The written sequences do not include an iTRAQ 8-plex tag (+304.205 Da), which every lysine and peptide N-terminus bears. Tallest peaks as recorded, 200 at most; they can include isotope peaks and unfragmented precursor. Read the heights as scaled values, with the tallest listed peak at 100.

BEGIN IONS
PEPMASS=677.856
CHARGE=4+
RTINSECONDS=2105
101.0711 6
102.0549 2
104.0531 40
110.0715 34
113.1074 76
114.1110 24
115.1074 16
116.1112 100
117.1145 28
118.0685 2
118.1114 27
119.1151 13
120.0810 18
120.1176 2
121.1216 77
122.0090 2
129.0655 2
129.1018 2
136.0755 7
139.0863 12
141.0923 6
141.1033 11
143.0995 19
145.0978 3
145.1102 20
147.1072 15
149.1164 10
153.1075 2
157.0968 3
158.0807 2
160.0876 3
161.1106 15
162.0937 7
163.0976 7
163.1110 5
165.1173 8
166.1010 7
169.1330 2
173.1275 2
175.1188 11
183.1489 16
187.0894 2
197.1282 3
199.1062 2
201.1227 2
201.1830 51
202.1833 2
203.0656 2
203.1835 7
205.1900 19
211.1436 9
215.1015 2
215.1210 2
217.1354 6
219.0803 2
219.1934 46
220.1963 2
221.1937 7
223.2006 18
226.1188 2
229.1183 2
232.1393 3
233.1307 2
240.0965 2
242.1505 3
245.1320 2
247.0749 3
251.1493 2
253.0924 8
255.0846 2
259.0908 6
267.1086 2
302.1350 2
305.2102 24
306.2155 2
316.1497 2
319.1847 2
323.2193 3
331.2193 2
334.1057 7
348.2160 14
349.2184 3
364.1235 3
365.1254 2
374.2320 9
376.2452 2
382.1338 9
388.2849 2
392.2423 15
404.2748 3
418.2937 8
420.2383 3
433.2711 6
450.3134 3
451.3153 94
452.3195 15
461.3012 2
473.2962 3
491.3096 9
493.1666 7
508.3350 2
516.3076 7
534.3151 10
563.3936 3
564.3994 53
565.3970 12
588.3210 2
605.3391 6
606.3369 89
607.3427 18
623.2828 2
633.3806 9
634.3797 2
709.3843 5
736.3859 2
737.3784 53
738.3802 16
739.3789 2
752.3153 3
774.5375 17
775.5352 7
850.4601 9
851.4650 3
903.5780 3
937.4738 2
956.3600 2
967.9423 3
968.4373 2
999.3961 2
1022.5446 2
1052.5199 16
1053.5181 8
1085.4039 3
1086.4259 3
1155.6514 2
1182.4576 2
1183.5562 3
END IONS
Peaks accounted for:
116.11 tag reporter
451.32 y1
606.34 b3
121.12 tag reporter
113.11 tag reporter
737.38 b4
564.40 y2
104.05 imm M
110.07 imm H
117.11 tag reporter
118.11 tag reporter
114.11 tag reporter
305.21 tag ion
607.34 b3 isotope
774.54 y4
183.15 internal PI-CO
115.11 tag reporter
1052.52 b7
738.38 b4 isotope
392.24 b1
452.32 y1 isotope
119.12 tag reporter
382.13 internal EHD
850.46 b5
491.31 b2
211.14 internal PI
253.09 internal HD
1053.52 b7 isotope
334.11 internal SDM
775.54 y4 isotope
217.14 internal ML-CO
101.07 imm Q
709.38 a4
247.07 internal DM
364.12 internal EHD-H2O
967.94 b14 2+
1183.56 b8
851.47 b5 isotope
473.30 b2-H2O
903.58 y5
242.15 internal LQ
306.22 tag ion isotope
1155.65 y7
588.32 b3-H2O
739.38 b4 2nd isotope
173.13 internal LS-CO
102.05 imm E
968.44 b14 2+ isotope
219.08 internal DM-CO
267.11 internal EH
245.13 internal ML
316.15 internal LSD
120.12 tag reporter
201.12 internal LS
215.10 internal VD
203.07 internal SD
365.13 internal EHD-H2O isotope
Candidates, best first: {"SVDMLSDMLQEHDEPILK": "99%"}
Modified residues: only the fixed ones | Chemical formula: C103[13C]14H194N28[15N]2O38S2 | Backbone bonds with an ion: 12 of 17 | Precursor neutral mass: 2707.395 Da | Residues whose order the peaks leave open: S6-D7, L9-E11, H12-D13, P15-I16

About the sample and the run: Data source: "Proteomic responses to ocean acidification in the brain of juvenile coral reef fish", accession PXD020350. Sample source (organism): Acanthochromis polyacanthus. Recorded for this sample: material: whole brain; time: juvenile, 5 weeks old; extract: protein, tryptic peptides, SCX fractionated; mixed channels: control and elevated CO2 (short-term, long-term, inter-generational) for sensitive and tolerant parental phenotypes. Protease for the digest: trypsin. Analysis was carried out on Q Exactive HF.